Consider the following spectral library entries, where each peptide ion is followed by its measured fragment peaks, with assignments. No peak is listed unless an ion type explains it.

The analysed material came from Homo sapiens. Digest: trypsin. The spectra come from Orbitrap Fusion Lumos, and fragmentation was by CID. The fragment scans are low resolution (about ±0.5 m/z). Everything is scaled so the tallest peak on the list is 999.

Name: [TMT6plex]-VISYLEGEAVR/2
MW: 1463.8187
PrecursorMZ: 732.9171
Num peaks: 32
301.30 175 a(1)
328.27 60 y(3)-NH3
329.29 422 b(1)
345.22 199 y(3)
414.38 31 a(2)
442.34 287 b(2)
511.34 25 b(3)-H2O
513.41 226 y(5)-H2O
529.41 166 b(3)
531.33 603 y(5)
660.35 97 y(6)
664.51 41 a(4)
674.54 119 b(4)-H2O
692.45 269 b(4)
723.99 422 p-H2O++
773.45 146 y(7)
805.59 295 b(5)
906.62 41 a(6)
934.64 684 b(6)
935.57 32 b(6) M+1
936.50 189 y(8)
991.63 111 b(7)
1005.52 24 y(9)-H2O
1023.58 626 y(9)
1024.47 39 y(9) M+1
1092.73 52 a(8)
1120.66 402 b(8)
1121.63 26 b(8) M+1
1136.67 999 y(10)
1137.71 60 y(10) M+1
1191.69 251 b(9)
1290.81 230 b(10)
ID confidence: 0.99

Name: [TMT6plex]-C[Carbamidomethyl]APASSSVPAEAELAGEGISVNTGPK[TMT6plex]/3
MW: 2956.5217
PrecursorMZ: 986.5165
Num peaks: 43
461.24 127 b(2)
473.39 365 y(2)
530.35 363 y(3)
611.42 74 b(4)-H2O
629.31 94 b(4)
631.40 214 y(4)
727.45 193 y(5)-H2O or y(13)-H2O++
744.06 137 b(13)++
745.45 999 y(5)
746.41 87 y(5) M+1
800.44 193 b(14)++
803.38 75 b(6)
836.06 472 b(15)++
844.52 230 y(6)
864.60 122 b(16)++
872.44 118 b(7)-H2O
890.47 255 b(7)
913.55 96 y(7)-H2O
914.57 105 y(7)-NH3
928.88 95 b(17)++
931.59 697 y(7)
932.48 86 y(7) M+1
957.54 231 b(18)++
971.56 201 b(8)-H2O
989.55 619 b(8)
990.57 101 b(8) M+1
1014.10 745 b(19)++
1044.66 112 y(8)
1048.48 64 b(20)-H2O++
1057.57 92 b(20)++
1098.22 471 b(21)-H2O++
1101.69 225 y(9)
1205.54 75 b(23)-H2O++
1214.71 843 b(23)++
1234.26 260 b(24)-H2O++
1243.26 324 b(24)++
1286.71 116 b(11)
1287.71 173 y(11)
1357.67 64 b(12)
1486.73 87 b(13)
1599.76 75 b(14)
1670.85 232 b(15)
1856.86 89 b(17)
ID confidence: 0.99

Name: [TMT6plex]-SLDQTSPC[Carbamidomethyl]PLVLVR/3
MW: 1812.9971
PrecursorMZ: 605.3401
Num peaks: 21
387.34 246 y(3)
388.16 23 y(3) M+1
431.26 91 b(6)++
477.38 999 y(8)++
520.88 154 y(9)++
545.38 35 b(3)
571.41 30 y(10)++
664.83 41 b(10)++
673.40 57 b(4)
696.49 150 y(6)
697.58 25 y(6) M+1
714.49 326 b(11)++
756.44 63 b(5)-H2O
770.99 65 b(12)++
774.50 100 b(5)
820.50 72 b(13)++
843.51 30 b(6)-H2O
861.49 506 b(6)
862.45 60 b(6) M+1
953.61 531 y(8)
954.63 100 y(8) M+1
ID confidence: 0.99

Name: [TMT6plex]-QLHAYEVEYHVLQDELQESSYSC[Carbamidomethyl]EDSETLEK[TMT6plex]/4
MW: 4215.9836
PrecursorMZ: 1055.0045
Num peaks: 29
376.31 157 y(1)
505.39 382 y(2)
506.31 91 y(2) M+1
618.43 189 y(3)
619.35 68 y(3) M+1
719.54 205 y(4)
848.55 75 y(5)
856.58 73 b(12)++
920.67 101 b(13)++
935.54 82 y(6)
960.39 168 b(22)+++
1010.96 55 y(15)++
1013.78 84 b(23)+++
1033.62 104 y(7)-NH3 or b(15)-H2O++
1095.01 212 b(25)+++
1099.37 207 b(16)++
1162.99 99 b(17)++
1167.18 400 b(27)+++
1179.66 73 y(8)
1180.76 62 y(8) M+1
1200.85 495 b(28)+++
1227.90 248 b(18)++
1238.63 755 b(29)+++
1281.60 999 b(30)+++
1305.89 66 b(20)-H2O++
1396.14 56 b(21)++
1426.83 110 y(10)
1427.75 70 y(10) M+1
1440.10 82 b(22)++
ID confidence: 0.99

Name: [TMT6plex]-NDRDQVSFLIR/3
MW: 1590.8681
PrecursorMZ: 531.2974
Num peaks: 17
175.08 116 y(1)
344.35 42 b(1)
365.93 410 b(4)++
429.96 82 b(5)++
459.23 156 b(2)
489.45 54 y(8)++
514.05 98 b(7)-H2O++
522.99 307 b(7)++
548.35 67 y(4)
567.72 310 y(9)++
596.70 392 b(8)++
635.46 178 y(5)
653.27 999 b(9)++
709.35 97 b(10)++
713.43 42 b(4)-NH3
734.50 55 y(6)
862.62 65 y(7)
ID confidence: 0.99

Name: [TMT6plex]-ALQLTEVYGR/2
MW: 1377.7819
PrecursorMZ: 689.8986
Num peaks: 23
273.25 169 a(1)
301.27 367 b(1)
378.22 178 y(3)-NH3
395.23 107 y(3)
414.34 308 b(2)
494.31 682 y(4)
542.42 552 b(3)
605.36 244 y(5)-H2O
623.31 110 y(5)
655.49 395 b(4)
681.07 838 p-H2O++
724.41 312 y(6)
738.51 129 b(5)-H2O
756.52 233 b(5)
837.52 391 y(7)
857.57 100 a(6)
867.55 153 b(6)-H2O
885.58 999 b(6)
965.56 493 y(8)
984.62 583 b(7)
1078.71 668 y(9)
1147.70 203 b(8)
1204.71 301 b(9)
ID confidence: 0.99